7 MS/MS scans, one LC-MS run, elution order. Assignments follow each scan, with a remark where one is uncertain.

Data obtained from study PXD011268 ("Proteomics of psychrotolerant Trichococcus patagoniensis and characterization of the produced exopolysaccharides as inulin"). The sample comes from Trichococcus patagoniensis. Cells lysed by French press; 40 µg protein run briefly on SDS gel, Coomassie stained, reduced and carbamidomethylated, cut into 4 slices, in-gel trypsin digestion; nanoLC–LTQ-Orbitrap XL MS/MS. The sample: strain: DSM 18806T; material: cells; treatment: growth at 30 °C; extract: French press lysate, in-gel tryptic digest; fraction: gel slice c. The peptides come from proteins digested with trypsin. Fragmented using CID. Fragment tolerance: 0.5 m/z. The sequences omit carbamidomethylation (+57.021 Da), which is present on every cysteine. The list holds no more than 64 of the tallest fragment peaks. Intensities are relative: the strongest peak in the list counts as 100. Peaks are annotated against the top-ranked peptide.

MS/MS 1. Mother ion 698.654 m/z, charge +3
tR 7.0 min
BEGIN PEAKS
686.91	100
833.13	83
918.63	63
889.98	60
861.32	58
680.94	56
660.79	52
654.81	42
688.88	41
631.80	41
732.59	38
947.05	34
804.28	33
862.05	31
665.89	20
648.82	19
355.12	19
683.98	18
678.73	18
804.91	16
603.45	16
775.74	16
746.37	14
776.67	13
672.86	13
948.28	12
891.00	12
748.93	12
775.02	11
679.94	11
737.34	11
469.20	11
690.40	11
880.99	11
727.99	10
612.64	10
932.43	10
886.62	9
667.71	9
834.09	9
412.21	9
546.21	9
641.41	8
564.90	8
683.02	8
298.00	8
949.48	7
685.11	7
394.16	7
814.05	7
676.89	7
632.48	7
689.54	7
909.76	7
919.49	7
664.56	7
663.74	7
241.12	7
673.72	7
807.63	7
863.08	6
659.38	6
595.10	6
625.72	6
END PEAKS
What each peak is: nothing assigned
Plausible peptides: no peptide assigned

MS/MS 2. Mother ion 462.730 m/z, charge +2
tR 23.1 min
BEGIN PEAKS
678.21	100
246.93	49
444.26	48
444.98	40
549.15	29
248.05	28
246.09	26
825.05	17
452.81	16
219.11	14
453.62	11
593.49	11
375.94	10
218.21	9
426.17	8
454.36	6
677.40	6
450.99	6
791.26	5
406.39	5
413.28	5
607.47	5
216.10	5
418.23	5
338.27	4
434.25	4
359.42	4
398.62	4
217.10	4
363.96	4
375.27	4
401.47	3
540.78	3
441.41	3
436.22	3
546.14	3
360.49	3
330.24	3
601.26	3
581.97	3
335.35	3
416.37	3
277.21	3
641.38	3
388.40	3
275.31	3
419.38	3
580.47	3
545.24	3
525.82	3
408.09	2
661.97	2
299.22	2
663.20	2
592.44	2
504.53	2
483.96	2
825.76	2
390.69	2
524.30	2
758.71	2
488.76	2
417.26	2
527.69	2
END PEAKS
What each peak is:
549.15	y4+
678.21	y5+ +E
825.05	y6+ +F
246.93	b2+ +VF
375.94	b3+ +E
219.11	a2+
Plausible peptides:
1. VFEICEK (long shot)

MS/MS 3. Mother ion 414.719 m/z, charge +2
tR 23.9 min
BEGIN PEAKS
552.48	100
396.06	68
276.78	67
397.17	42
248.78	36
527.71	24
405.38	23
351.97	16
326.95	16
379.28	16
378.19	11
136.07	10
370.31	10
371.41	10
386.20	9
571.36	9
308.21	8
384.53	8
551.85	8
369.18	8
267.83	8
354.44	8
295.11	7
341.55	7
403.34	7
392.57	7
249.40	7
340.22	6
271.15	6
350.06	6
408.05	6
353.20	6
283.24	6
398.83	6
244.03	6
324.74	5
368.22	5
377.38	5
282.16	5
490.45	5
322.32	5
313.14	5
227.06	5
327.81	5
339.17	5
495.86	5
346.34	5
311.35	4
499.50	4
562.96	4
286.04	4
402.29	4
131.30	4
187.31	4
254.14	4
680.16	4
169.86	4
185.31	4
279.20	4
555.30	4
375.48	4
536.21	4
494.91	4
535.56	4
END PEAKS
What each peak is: nothing assigned
Plausible peptides: no peptide assigned

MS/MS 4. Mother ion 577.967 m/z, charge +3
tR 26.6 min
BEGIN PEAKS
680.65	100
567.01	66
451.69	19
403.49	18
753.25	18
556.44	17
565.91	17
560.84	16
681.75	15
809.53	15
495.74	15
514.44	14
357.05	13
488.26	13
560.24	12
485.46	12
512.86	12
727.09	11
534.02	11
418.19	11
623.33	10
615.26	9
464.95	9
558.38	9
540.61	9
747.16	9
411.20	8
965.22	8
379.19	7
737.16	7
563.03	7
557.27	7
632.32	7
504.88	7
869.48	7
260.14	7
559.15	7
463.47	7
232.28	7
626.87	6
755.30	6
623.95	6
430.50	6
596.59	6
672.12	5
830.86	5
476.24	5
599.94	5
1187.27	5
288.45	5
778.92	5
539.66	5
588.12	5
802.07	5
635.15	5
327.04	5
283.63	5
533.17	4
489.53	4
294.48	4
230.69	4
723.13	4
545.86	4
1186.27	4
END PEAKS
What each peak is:
488.26	y4+
567.01	y9++
680.65	y11++ +NL
737.16	y12++ +I
260.14	b3+ +DGS
747.16	b7+
558.38	b10++ +RPD
Plausible peptides:
1. DGSINLFRPDENAKR (very likely)
PTMs: none | Molecular formula: C73H118N24O25 | Matched intensity: 30%

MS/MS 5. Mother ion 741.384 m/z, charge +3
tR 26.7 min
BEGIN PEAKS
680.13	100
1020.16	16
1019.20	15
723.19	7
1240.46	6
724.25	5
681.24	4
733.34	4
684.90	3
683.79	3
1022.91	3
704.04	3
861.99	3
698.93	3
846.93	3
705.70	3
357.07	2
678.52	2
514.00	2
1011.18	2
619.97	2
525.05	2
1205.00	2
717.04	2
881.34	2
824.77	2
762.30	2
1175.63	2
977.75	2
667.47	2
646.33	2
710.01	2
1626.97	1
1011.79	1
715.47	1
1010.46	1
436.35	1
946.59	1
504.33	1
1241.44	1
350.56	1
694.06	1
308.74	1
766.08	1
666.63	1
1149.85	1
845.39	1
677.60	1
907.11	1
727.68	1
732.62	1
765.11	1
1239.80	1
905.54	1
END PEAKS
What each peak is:
1019.20	y18++
680.13	y18+++
684.90	b13++
Plausible peptides:
1. AIPEYTTIDVAHGHSDQVIR (likely)

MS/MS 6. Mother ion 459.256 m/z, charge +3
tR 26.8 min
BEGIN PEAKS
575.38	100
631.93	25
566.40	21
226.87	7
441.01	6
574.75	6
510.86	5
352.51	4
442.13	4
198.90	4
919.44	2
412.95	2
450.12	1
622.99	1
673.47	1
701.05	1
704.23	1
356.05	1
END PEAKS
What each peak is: nothing assigned
Plausible peptides: no peptide assigned

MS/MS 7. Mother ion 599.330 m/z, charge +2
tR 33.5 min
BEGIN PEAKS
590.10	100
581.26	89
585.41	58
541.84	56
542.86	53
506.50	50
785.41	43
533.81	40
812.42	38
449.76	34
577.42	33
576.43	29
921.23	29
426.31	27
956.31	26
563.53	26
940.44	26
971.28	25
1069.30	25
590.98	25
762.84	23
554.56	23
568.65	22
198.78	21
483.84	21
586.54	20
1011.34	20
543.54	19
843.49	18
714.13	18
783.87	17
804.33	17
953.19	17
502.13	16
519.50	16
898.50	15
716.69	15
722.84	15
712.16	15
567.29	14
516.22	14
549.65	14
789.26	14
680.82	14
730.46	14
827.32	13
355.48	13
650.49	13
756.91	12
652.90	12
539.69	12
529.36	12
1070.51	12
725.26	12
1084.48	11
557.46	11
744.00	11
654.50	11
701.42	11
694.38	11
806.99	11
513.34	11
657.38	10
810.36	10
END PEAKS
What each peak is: nothing assigned
Plausible peptides: none found